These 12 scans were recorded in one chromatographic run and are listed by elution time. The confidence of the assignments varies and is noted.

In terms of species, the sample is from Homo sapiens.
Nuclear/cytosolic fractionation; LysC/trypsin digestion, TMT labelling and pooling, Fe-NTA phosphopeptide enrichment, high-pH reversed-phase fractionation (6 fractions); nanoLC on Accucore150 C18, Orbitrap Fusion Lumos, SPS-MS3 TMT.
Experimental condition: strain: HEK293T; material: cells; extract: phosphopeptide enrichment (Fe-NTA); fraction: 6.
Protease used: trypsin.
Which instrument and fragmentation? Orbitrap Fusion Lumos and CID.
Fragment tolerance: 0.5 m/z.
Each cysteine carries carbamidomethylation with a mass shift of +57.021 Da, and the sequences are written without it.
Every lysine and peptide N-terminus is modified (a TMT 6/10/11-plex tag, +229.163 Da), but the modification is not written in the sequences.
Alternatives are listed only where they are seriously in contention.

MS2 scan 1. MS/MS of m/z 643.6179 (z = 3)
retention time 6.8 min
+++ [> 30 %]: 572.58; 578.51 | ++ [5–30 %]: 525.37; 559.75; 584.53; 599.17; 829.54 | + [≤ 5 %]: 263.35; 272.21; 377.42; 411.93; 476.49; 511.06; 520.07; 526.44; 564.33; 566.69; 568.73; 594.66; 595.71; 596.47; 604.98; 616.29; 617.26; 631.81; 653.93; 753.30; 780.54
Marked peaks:
ion	m/z
y2 +PR	272.21
y4++ +PR	263.35
b4	616.29
b5++ +H	377.42
b8++ +S(ph)ES	568.73
b7-H3PO4++	476.49
b8-H2O++	559.75
b12-H3PO4++	780.54
Peptide: LSGEHS(ph)ESST(ph)PRPR - 45% / LSGEHSES(ph)ST(ph)PRPR - 15% / LSGEHS(ph)ESS(ph)TPRPR - 10% / LSGEHS(ph)ES(ph)STPRPR - 5%

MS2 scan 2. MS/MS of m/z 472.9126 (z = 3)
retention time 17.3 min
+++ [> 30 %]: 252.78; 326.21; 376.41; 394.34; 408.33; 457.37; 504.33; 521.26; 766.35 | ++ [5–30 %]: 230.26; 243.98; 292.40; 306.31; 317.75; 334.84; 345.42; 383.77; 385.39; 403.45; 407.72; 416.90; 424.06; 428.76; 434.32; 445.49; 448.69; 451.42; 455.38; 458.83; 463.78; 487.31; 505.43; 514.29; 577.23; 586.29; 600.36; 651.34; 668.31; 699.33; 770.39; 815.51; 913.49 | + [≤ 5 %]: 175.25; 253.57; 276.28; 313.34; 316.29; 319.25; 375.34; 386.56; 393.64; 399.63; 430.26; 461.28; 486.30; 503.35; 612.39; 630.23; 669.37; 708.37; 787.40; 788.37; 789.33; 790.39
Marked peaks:
ion	m/z
y1 +K	376.41
y2 +Q	504.33
y2++	252.78
y3 +F	651.34
y3++	326.21
y4 +G	708.37
y5++ +P	403.45
b2 +TN	445.49
b3 +S(ph)	612.39
b5 +PG	766.35
b5++	383.77
b6 +F	913.49
b6++	457.37
b7++ +Q	521.26
b3-H3PO4	514.29
b4-H3PO4++	306.31
b5-H3PO4	668.31
b5-H3PO4++	334.84
b6-H3PO4	815.51
b6-H3PO4++	408.33
y2 iso1	505.43
b5-H3PO4 iso1	669.37
Peptide: TNS(ph)PGFQK - 70% / T(ph)NSPGFQK - 30%

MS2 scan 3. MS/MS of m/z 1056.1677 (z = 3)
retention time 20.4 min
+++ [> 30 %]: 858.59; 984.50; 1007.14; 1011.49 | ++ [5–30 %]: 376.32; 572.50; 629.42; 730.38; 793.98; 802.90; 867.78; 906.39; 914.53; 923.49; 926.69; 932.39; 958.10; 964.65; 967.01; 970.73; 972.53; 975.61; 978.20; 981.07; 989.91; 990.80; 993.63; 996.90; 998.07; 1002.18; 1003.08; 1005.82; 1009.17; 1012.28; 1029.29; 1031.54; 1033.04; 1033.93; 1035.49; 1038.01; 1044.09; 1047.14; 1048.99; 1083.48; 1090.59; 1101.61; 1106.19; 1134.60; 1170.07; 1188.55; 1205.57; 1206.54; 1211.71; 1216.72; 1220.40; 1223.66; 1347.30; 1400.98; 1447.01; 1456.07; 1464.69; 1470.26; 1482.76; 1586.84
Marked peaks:
ion	m/z
y1 +K	376.32
y3 +PV	572.50
y4 +G	629.42
y5 +T	730.38
y7 +GA	858.59
y8 +N	972.53
y9 +E	1101.61
y10 +D	1216.72
y12 +EH	1482.76
y14++ +HD	867.78
y15++ +E	932.39
y16++ +D	989.91
b6	1188.55
b13++	1033.93
y12-H2O	1464.69
y15-H2O++	923.49
y16-H2O++	981.07
b5-H3PO4	975.61
b6-H3PO4	1090.59
b7-H3PO4	1205.57
b10-H3PO4	1586.84
b10-H3PO4++	793.98
b12-H2O++	967.01
b13-H3PO4++	984.50
b14-H3PO4++	1048.99
b15-H3PO4++	1106.19
b16-H3PO4++	1134.60
b17-H3PO4++	1170.07
b18-H3PO4++	1220.40
b21-H3PO4++	1347.30
Peptide: TKFAS(ph)DDEHDEHDENGATGPVK - 80% / T(ph)KFASDDEHDEHDENGATGPVK - 15%

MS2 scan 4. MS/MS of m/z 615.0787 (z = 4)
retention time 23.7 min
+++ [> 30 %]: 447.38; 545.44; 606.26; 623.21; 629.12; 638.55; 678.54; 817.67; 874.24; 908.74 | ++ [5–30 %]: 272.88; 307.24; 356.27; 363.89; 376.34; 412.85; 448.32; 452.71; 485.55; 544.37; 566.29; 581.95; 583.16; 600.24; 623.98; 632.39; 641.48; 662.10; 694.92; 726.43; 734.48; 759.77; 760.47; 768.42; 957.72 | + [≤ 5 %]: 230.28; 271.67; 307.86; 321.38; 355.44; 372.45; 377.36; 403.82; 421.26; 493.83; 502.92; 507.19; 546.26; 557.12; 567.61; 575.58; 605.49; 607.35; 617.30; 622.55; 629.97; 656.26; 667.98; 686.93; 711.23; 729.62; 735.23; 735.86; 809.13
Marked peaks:
ion	m/z
y1 +K	376.34
y2 +A	447.38
y3 +P	544.37
y3++	272.88
b4++	485.55
b8++	678.54
b8+++	452.71
b9++ +Y	759.77
b10++ +D	817.67
b10+++	545.44
b11++ +L	874.24
b11+++	583.16
b14+++ +S(ph)PA	694.92
y4-H3PO4++	307.24
y7-H3PO4++	502.92
y8-H2O++	600.24
b12-H3PO4++	908.74
b12-H3PO4+++	606.26
y1 iso1	377.36
y2 iso1	448.32
Peptide: KRPEPSSDYDLS(ph)PAK - 99%
Elemental formula: C97[13C]12H177N23[15N]3O35P
Theoretical neutral mass: 2456.2921 Da
Share of listed intensity explained: 63%
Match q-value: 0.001

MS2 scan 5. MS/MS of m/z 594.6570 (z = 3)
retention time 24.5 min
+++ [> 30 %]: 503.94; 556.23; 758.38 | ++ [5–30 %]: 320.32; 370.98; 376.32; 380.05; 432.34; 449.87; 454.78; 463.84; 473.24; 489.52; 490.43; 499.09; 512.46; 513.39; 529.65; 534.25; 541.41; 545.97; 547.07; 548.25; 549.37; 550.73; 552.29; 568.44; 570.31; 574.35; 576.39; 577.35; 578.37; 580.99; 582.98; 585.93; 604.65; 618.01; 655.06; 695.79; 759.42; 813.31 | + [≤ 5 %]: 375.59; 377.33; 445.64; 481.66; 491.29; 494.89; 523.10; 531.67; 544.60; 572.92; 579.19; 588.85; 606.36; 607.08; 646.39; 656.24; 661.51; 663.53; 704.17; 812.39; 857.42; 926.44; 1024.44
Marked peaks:
ion	m/z
y1 +K	376.32
y3 +GD	548.25
y4 +L	661.51
y5 +P	758.38
y6 +V	857.42
b3 +RPS	570.31
b7	1024.44
b9++ +PL	618.01
b10++ +G	646.39
b4-H3PO4++	320.32
b7-H2O++	503.94
b11-H3PO4++	655.06
b8-H3PO4++ or b7++	512.46
b3-H2O or b8-H2O++	552.29
y1 iso1	377.33
y3 iso1	549.37
y5 iso1	759.42
Peptide: RPSS(ph)TSVPLGDK - 55% / RPS(ph)STSVPLGDK - 25% / RPSST(ph)SVPLGDK - 15%

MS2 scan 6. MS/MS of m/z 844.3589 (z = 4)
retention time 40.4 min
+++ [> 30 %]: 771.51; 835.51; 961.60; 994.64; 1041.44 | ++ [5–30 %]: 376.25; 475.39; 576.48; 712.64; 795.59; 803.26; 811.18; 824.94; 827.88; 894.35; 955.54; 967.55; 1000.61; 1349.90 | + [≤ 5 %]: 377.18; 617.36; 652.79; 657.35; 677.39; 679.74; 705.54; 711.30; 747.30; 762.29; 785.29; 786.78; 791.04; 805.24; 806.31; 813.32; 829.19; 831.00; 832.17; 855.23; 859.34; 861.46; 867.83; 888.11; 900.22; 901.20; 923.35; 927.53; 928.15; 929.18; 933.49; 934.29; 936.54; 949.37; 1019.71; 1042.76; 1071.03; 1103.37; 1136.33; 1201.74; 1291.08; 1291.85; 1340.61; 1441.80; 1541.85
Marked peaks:
ion	m/z
y1 +K	376.25
y2 +V	475.39
y3 +T	576.48
y4 +T	677.39
y1 iso1	377.18
Peptide: VNFS(ph)EEGETEEDDQDS(ph)SHSSVTTVK - 10% / VNFS(ph)EEGETEEDDQDSSHSS(ph)VTTVK - 10% / VNFS(ph)EEGETEEDDQDSSHS(ph)SVTTVK - 10% / VNFS(ph)EEGETEEDDQDSS(ph)HSSVTTVK - 10%

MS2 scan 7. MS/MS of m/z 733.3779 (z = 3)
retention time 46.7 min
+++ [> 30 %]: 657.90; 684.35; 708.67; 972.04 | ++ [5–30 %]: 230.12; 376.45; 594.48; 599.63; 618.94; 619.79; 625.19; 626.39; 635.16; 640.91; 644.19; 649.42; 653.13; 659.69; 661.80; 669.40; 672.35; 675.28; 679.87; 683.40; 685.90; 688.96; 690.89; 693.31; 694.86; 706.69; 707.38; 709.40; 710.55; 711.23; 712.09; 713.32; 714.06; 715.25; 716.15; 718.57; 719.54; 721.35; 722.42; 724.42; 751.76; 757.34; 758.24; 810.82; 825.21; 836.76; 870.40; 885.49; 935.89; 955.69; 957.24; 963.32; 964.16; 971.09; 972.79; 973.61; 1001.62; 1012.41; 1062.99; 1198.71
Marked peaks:
ion	m/z
y5	709.40
y11++	721.35
b4	644.19
b5 +I	757.34
b6 +L	870.40
b9 +SQL	1198.71
b14-H3PO4++ or y15-H3PO4++	885.49
b5 iso1	758.24
Peptide: TNQAILSQLYQS(ph)PNRR - 90%
Elemental formula: C88[13C]4H154N28[15N]O31P
Theoretical neutral mass: 2197.1208 Da
Share of listed intensity explained: 9%

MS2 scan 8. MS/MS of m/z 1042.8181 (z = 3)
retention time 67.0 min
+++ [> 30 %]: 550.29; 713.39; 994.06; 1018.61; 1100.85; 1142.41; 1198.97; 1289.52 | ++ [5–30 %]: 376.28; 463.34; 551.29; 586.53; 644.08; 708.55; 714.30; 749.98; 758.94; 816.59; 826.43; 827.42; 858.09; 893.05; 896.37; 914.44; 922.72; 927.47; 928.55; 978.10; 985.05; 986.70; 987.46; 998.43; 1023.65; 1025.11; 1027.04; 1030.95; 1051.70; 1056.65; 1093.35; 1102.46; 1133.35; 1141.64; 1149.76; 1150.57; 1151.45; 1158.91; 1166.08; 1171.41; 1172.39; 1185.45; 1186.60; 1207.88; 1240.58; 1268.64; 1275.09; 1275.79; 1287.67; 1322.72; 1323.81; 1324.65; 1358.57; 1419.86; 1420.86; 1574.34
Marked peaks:
ion	m/z
y1 +K	376.28
y2 +S	463.34
y3 +S	550.29
y4 +Y	713.39
y5 +L	826.43
y6 +T	927.47
y7 +E	1056.65
y8 +E	1185.45
b6	896.37
b8++ +FQ	586.53
b9++ +D	644.08
b10++ +E	708.55
b11++ +T	758.94
b12++ +D	816.59
b16++	1100.85
b19++ +TLY	1289.52
b9-H2O	1268.64
b11-H2O++	749.98
b13-H3PO4++	858.09
b15-H2O++	1027.04
b16-H3PO4++	1051.70
b17-H3PO4++	1102.46
b17-H2O++ or b17-NH3++	1142.41
b18-H2O++ or b18-NH3++	1198.97
y3 iso1	551.29
y4 iso1	714.30
y5 iso1	827.42
y6 iso1	928.55
y8 iso1	1186.60
Peptide: SLLSHEFQDETDT(ph)EEETLYSSK - 85% / SLLSHEFQDET(ph)DTEEETLYSSK - 10%
Elemental formula: C126[13C]8H207N28[15N]2O53P
Theoretical neutral mass: 3125.4371 Da
Share of listed intensity explained: 51%
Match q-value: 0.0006

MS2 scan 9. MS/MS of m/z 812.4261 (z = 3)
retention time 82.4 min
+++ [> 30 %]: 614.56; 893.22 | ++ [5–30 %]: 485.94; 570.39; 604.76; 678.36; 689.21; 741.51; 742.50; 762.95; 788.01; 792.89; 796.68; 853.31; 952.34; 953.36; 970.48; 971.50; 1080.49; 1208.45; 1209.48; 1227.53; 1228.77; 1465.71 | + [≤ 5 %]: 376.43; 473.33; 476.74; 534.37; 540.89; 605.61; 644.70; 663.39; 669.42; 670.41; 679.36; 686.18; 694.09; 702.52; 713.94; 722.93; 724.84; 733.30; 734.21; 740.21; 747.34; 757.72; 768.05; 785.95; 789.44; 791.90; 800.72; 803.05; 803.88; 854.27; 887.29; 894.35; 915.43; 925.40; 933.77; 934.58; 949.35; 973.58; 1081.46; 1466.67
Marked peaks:
ion	m/z
y3 +ASK	534.37
y4 +E	663.39
y7 +PPI	970.48
y7++	485.94
y9 +PC	1227.53
y9++	614.56
y10++ +Q	678.36
y12++ +VQ	791.90
b4	740.21
b5 +L	853.31
b6 +V	952.34
b7 +Q	1080.49
b8 +Q	1208.45
b6 iso1	953.36
y7 iso1	971.50
b7 iso1	1081.46
b8 iso1	1209.48
Peptide: SLT(ph)ELVQQPCPPIEASK - 60% / S(ph)LTELVQQPCPPIEASK - 40%

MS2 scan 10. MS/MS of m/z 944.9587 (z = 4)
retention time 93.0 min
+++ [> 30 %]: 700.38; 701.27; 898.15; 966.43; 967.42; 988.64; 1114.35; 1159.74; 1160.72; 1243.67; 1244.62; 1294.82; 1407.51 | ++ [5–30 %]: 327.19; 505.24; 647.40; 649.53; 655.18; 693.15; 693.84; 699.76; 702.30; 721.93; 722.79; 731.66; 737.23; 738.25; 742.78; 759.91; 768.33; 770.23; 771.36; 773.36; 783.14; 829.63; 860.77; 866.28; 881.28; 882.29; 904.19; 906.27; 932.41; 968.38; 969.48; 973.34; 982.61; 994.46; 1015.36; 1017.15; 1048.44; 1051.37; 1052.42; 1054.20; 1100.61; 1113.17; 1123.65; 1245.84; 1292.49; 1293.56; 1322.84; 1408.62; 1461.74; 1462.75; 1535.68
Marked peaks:
ion	m/z
y6	700.38
y7 +T(ph)	881.28
y8 +L	994.46
y9 +G	1051.37
y25++	1293.56
b3 +GAM(ox)	505.24
b6 +PPA	770.23
b8 +PV	966.43
b12	1292.49
b22-H2O++	1113.17
y6 iso1	701.27
b6 iso1	771.36
y9 iso1	1052.42
Peptide: GAM(ox)PPAPVPAGTPAPPGPATMMPDGTLGLT(ph)PPTTER - 80% / GAMPPAPVPAGTPAPPGPATMM(ox)PDGTLGLT(ph)PPTTER - 5%

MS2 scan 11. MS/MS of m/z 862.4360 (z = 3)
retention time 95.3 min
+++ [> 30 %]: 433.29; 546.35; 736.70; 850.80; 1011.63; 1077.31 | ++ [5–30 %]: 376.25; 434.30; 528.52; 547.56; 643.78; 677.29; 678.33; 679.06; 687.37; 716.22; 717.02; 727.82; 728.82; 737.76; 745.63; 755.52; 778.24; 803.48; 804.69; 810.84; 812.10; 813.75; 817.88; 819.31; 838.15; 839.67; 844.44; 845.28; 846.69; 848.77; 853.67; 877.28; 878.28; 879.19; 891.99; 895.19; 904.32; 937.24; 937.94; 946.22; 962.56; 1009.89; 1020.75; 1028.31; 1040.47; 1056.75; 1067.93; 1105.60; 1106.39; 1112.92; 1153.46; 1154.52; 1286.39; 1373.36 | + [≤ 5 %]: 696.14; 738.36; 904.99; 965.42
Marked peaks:
ion	m/z
y1 +K	376.25
y2 +G	433.29
y3 +I	546.35
y4 +M	677.29
y5 +T	778.24
y11++	717.02
y14++ +PLL	878.28
b5	716.22
b8 +NPL	1040.47
b9 +L	1153.46
b13++	804.69
b15++ +LS	904.32
b17++ +TM	1020.75
b18++ +I	1077.31
b19++ +G	1105.60
b13-H3PO4++	755.52
b14-H3PO4++	812.10
b17-H2O++	1011.63
b18-H3PO4++	1028.31
b18-H2O++	1067.93
y2 iso1	434.30
y4 iso1	678.33
b9 iso1	1154.52
Peptide: VGDSQNPLLS(ph)DGDLSTMIGK - 75% / VGDSQNPLLSDGDLS(ph)TMIGK - 20%

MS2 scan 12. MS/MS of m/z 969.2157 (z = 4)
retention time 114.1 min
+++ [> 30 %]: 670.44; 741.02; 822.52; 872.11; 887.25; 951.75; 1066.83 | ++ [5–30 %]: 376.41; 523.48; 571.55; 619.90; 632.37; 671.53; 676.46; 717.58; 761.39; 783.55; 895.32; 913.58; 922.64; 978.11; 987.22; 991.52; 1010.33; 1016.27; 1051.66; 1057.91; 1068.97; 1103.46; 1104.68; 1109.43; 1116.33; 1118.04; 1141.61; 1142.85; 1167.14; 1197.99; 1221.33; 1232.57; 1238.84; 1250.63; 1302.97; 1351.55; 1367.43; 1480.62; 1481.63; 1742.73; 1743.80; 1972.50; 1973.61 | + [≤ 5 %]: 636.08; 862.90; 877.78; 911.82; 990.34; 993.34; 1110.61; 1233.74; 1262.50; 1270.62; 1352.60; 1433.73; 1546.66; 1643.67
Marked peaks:
ion	m/z
y1 +K	376.41
y2 +F	523.48
y3 +F	670.44
y4 +I	783.55
y7 +PNF	1141.61
y7++	571.55
y8 +E	1270.62
y8++	636.08
y9 +Y	1433.73
y9++	717.58
y12++ +PEI	887.25
y13++ +E	951.75
y14++ +E	1016.27
y15++ +T	1066.83
y16++ +V	1116.33
y17++ +Y	1197.99
b7	895.32
b8 +D	1010.33
b9 +V	1109.43
b10++ +E	619.90
b11 +I	1351.55
b11++	676.46
b12 +E	1480.62
b12++	741.02
b13 +Y	1643.67
b13++	822.52
b14 +V	1742.73
b14++	872.11
b15++ +T	922.64
b16++ +E	987.22
b17++ +E	1051.66
b20++ +PEI	1221.33
b21++ +Y	1302.97
b8-NH3	993.34
b14-H2O++	862.90
b16-H2O++	978.11
y5-NH3 or b15-H2O++	913.58
y3 iso1	671.53
b9 iso1	1110.61
b11 iso1	1352.60
b12 iso1	1481.63
b14 iso1	1743.80
Peptide: GSDS(ph)PAADVEIEYVTEEPEIYEPNFIFFK - 85% / GS(ph)DSPAADVEIEYVTEEPEIYEPNFIFFK - 15%
Elemental formula: C170[13C]8H260N33[15N]2O59P
Theoretical neutral mass: 3872.8367 Da
Share of listed intensity explained: 84%
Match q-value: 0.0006